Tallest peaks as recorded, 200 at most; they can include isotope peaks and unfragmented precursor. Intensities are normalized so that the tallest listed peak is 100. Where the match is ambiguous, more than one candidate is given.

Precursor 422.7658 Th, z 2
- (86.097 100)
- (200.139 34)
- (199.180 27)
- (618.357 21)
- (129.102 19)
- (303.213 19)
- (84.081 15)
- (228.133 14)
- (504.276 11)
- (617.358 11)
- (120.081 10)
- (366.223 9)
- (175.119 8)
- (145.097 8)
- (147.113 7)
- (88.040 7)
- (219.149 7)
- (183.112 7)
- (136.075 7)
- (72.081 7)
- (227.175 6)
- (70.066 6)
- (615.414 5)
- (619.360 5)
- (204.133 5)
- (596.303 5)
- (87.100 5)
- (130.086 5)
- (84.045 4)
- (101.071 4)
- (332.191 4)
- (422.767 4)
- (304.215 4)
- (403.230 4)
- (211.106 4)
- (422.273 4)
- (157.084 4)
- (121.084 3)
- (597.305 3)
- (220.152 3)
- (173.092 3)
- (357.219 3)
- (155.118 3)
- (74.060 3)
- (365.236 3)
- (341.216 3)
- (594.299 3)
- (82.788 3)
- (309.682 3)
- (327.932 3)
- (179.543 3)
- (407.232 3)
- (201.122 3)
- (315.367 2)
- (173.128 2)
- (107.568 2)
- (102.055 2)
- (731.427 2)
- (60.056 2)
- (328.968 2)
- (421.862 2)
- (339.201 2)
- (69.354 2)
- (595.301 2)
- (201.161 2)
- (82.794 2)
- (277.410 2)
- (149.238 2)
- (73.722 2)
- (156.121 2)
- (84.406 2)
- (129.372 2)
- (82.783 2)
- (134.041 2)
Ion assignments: 86.097 immonium L/I, 199.180 a2, 618.357 y5, 303.213 y2, 84.081 immonium K-NH3, 366.223 y6++, 175.119 y1, 88.040 immonium D, 183.112 LS-H2O internal, 227.175 b2, 619.360 y5 M+1, 87.100 immonium L/I M+1, 422.767 precursor++, 304.215 y2 M+1, 357.219 y6-H2O++, 309.682 y5++, 201.122 LS internal, 173.128 LS-CO internal
Best hit: LLSLDKR
Estimated confidence: leaning
Measured neutral mass: 843.517 Da
Probably mixed in: NLLTAQGK (2+), giving 147.113 y1, 204.133 y2, 228.133 b2, 332.191 y3, 341.216 b3, 403.230 y4, 504.276 y5, 617.358 y6

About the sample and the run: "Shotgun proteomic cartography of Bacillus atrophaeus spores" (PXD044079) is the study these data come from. Sample: Bacillus atrophaeus ATCC 9372. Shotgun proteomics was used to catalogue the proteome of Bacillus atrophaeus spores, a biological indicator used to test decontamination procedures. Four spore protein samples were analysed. Proteolysis: trypsin. Data were collected on Q Exactive HF.